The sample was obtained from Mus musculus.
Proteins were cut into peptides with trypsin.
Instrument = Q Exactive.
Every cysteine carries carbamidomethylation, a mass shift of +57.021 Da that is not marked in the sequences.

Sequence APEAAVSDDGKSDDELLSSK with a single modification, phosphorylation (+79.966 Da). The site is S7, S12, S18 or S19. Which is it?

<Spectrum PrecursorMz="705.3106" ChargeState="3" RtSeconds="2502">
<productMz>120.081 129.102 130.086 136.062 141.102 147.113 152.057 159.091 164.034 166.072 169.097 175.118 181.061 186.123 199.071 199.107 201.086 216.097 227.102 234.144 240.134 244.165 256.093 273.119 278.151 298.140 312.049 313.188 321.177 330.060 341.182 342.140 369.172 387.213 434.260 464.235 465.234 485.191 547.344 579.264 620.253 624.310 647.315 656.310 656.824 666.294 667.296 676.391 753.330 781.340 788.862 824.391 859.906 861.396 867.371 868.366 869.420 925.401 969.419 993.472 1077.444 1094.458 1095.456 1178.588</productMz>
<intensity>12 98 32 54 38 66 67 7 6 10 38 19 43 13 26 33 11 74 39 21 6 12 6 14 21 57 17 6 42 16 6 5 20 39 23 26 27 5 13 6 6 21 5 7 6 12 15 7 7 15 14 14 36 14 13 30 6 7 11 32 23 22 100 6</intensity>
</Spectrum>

The peptide is APEAAVS[Phospho]DDGKSDDELLSSK; the site is S7. The evidence from y12++ at 647.315, y9+ at 993.472 and y11+ at 1178.588 fits S7 and not S12. Localization to S7 is in line with y3+ at 321.177, y4+ at 434.260 and y9+ at 993.472; localization to S18 is not. Modification at S7 explains y3+ at 321.177, y4+ at 434.260 and y9+ at 993.472; modification at S19 does not.

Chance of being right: 0.99
Interpreted peaks: 147.113 = y1+, 234.144 = y2+, 321.177 = y3+, 434.260 = y4+, 547.344 = y5+, 676.391 = y6+, 993.472 = y9+, 1178.588 = y11+, 647.315 = y12++, 169.097 = b2+, 298.140 = b3+, 129.102 = y1-H2O+, 130.086 = y1-NH3+, 788.862 = y15-H3PO4++, 824.391 = y16-H3PO4++, 859.906 = y17-H3PO4++, 141.102 = a2+